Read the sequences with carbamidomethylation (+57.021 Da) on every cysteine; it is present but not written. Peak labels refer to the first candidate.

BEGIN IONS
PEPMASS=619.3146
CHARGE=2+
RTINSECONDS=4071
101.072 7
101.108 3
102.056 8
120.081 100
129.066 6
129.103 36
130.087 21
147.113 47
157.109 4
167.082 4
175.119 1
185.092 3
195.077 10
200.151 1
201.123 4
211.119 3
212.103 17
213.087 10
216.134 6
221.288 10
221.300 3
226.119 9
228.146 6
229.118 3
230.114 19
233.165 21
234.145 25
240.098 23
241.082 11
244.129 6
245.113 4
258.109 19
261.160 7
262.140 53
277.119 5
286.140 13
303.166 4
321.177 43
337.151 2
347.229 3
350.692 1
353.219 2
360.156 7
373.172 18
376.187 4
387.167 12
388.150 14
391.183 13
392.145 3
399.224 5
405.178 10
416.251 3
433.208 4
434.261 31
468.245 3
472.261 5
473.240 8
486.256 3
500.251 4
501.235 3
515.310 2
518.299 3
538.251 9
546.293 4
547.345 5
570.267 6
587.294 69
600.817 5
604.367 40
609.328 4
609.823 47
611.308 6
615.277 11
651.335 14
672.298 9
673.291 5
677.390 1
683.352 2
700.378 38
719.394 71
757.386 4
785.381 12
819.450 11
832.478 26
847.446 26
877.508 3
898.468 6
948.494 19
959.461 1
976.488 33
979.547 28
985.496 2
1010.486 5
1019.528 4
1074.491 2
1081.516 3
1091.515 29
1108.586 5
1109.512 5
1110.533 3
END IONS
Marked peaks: 101.072 is a1, 101.108 is Imm-K, 102.056 is Imm-E, 120.081 is Imm-F, 129.103 is y1-18, 130.087 is y1-17, 147.113 is y1, 201.123 is LS internal, 216.134 is y2-18, 229.118 is ID internal, 230.114 is a2, 233.165 is FI-28 internal, 234.145 is y2, 240.098 is b2-18, 241.082 is b2-17, 258.109 is b2, 261.160 is FI internal, 277.119 is EF internal, 286.140 is IDG internal, 303.166 is y3-18, 321.177 is y3, 376.187 is FID internal, 387.167 is b3-18, 388.150 is b3-17, 399.224 is IDGI internal, 405.178 is b3, 416.251 is y4-18, 433.208 is FIDG internal, 434.261 is y4, 500.251 is b4-18, 501.235 is b4-17, 547.345 is y5, 604.367 is y6, 609.823 is prec-18^2+, 615.277 is b5-18, 672.298 is b6-18, 719.394 is y7, 785.381 is b7-18, 832.478 is y8, 898.468 is b8-18, 979.547 is y9, 985.496 is b9-18, 1108.586 is y10
Putative peptide: QEFIDGILSSK at M+1
Estimated probability: 90%
Elemental formula: C55H89N13O19
Calculated monoisotopic mass: 1235.6398 Da
From protein: Dystonin (DST, Q03001)
Residues whose order the peaks leave open: none

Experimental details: Taxonomy: Homo sapiens. The sample: material: bladder tissue; method: LC-MS/MS, Q Exactive HF. The peptides come from proteins digested with trypsin. For these spectra the fragmentation method was HCD.